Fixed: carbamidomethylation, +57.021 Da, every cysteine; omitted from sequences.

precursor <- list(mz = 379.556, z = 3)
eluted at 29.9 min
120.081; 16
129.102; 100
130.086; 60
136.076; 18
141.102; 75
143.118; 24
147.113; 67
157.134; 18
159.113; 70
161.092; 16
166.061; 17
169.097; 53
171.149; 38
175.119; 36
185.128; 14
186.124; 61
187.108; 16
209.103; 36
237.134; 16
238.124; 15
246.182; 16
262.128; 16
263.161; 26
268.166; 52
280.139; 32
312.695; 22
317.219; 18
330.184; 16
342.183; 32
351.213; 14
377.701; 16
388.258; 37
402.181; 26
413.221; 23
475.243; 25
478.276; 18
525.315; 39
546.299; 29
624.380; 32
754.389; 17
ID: VVIAAHGNSIR [99%]
Mods: none
Molecular formula: C49H85N17O14
Explained intensity: 15%
Backbone bonds with an ion: 5 of 10
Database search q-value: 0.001
Taxon: Cupriavidus metallidurans
Observed mass: 1135.646 Da
Residues whose order the peaks leave open: V1-I3, G7-I10
Ion assignments:
120.081; 16 <?>
129.102; 100 <?>
130.086; 60 <?>
136.076; 18 <?>
141.102; 75 <?>
143.118; 24 <?>
147.113; 67 <?>
157.134; 18 <?>
159.113; 70 <?>
161.092; 16 <?>
166.061; 17 <?>
169.097; 53 <?>
171.149; 38 <a2>
175.119; 36 <y1>
185.128; 14 <?>
186.124; 61 <?>
187.108; 16 <?>
209.103; 36 <?>
237.134; 16 <?>
238.124; 15 <?>
246.182; 16 <?>
262.128; 16 <?>
263.161; 26 <?>
268.166; 52 <?>
280.139; 32 <?>
312.695; 22 <?>
317.219; 18 <?>
330.184; 16 <?>
342.183; 32 <y6^2+>
351.213; 14 <?>
377.701; 16 <y7^2+>
388.258; 37 <?>
402.181; 26 <?>
413.221; 23 <y8^2+>
475.243; 25 <?>
478.276; 18 <?>
525.315; 39 <?>
546.299; 29 <y5>
624.380; 32 <?>
754.389; 17 <y7>

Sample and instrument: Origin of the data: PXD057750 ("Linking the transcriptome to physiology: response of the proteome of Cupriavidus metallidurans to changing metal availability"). The biological material was derived from Cupriavidus metallidurans CH34. The sample was digested using trypsin. Setup: Orbitrap Exploris 480, HCD.